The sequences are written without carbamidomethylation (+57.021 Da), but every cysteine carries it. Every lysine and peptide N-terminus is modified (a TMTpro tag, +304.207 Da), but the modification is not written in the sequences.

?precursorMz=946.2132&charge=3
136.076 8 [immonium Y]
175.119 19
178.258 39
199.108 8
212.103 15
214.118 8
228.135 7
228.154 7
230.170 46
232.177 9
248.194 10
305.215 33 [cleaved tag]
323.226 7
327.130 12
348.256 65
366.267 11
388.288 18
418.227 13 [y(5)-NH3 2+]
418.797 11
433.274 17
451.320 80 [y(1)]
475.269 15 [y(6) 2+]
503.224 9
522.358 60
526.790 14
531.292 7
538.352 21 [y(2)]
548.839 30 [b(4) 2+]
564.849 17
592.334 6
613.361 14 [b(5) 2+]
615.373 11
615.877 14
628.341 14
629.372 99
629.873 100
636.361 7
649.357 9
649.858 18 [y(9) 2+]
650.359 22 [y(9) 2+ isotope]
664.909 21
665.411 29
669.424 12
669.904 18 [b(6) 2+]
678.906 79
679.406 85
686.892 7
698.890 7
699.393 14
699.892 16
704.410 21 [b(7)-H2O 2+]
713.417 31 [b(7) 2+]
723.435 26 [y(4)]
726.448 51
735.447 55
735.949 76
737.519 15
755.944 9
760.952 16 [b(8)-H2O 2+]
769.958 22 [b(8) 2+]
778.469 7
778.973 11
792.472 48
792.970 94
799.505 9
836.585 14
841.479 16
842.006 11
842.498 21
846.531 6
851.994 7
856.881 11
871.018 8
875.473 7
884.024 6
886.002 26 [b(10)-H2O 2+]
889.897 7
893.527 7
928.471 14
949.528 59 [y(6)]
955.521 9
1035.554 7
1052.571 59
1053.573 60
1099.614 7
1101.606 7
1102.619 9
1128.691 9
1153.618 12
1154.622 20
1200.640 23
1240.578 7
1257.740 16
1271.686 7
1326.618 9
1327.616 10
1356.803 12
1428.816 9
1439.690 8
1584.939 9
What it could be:
  MKIDELSLYSVPEGQSK | probable, 90%
Mods: only the fixed ones
Calculated monoisotopic mass: 2835.5874 Da
Mass error: +10.7 ppm
Backbone bonds with an ion: 9 of 16
Source protein: MICOS complex subunit Mic26 (Apoo, Q9DCZ4)
Taxon: Mus musculus
Neutral mass: 2835.618 Da
Order taken from the database: M1-D4, Y9-V11, P12-E13, G14-Q15
Probably mixed in: KVYEEVLNVTPNDGFAK [z=3] - 522.358: y(2), 669.424: y(3), 726.448: y(4), 836.585: b(2), 841.479: y(5), 955.521: y(6), 1052.571: y(7), 1128.691: b(4), 1153.618: y(8), 1257.740: b(5), 1356.803: b(6)

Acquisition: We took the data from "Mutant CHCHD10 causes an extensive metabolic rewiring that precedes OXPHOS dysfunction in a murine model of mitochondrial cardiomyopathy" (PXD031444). Organism: Mus musculus. Enzyme: trypsin. The peptide ions were fragmented by HCD; the mass spectrometer was Orbitrap Fusion Lumos.